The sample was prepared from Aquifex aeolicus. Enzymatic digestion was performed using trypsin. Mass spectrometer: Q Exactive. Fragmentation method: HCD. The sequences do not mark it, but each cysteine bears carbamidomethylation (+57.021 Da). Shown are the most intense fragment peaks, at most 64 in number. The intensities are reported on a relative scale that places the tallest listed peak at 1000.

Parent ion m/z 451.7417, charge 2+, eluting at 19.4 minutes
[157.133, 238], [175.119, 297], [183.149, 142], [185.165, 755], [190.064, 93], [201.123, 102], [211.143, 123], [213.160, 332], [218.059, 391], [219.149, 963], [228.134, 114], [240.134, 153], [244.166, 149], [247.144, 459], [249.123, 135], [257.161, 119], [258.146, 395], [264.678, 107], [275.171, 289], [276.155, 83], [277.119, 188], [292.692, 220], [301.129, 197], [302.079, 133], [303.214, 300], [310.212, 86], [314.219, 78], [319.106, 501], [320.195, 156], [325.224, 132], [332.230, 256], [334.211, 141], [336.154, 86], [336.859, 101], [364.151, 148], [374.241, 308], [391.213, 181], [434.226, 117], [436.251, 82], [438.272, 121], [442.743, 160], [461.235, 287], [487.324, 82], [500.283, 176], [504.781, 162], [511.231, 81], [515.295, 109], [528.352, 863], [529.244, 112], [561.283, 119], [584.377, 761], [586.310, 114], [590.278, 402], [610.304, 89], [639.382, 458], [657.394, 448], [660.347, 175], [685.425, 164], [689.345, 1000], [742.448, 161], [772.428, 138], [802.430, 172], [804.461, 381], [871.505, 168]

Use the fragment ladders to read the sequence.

The precursor is at m/z 451.7417, its charge is 2+, and its neutral mass is 901.469 Da.

y series, C-terminal end first, starting from the mass of water plus a proton (19.018):
y2 275.171: +256.153 = a gap that may be K + Q (this step gives no order)
y3 374.241: +99.070 = V
y4 487.324: +113.083 = L/I
y5 584.377: +97.053 = P
y6 685.425: +101.048 = T
y7 742.448: +57.023 = G
Interval from the last y ion to the full peptide (MH+): 160.03 = C(+57.02)

Reading the b ions from the N-terminus, with a proton (1.007) as the start:
b2 218.059: +217.052 = a gap that may be C(+57.02) + G (this step gives no order)
b3 319.106: +101.047 = T
b5 529.244: +210.138 = a gap that may be L/I + P (this step gives no order)
MH+ minus water minus the last b ion: 355.22 = an unresolved gap

So far the sequence reads CGTPLV[256.153], with masses in place of the unread parts. Each L may be isoleucine.

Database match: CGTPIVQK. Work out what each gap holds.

Gap 256.153 -> QK (256.154)
The whole peptide comes to 901.469 Da, against 901.469 measured.

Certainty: secure, 99%
Peak annotations:
m/z 275.171: y2
m/z 374.241: y3
m/z 487.324: y4
m/z 244.166: y4(2+)
m/z 584.377: y5
m/z 292.692: y5(2+)
m/z 685.425: y6
m/z 742.448: y7
m/z 218.059: b2
m/z 319.106: b3
m/z 529.244: b5
m/z 257.161: y2-18
m/z 258.146: y2-17
m/z 334.211: y6-18(2+)
m/z 511.231: b5-18
m/z 610.304: b6-18
m/z 190.064: a2
m/z 442.743: precursor-18(2+)
m/z 310.212: internal-PIV
m/z 438.272: internal-PIVQ
Another precursor seems to contribute: VLVEGQEK, charge 2, m/z 451.25; its peaks: b2 213.160, y2 276.155, y4 461.235, y5 590.278, y6 689.345, y7 802.430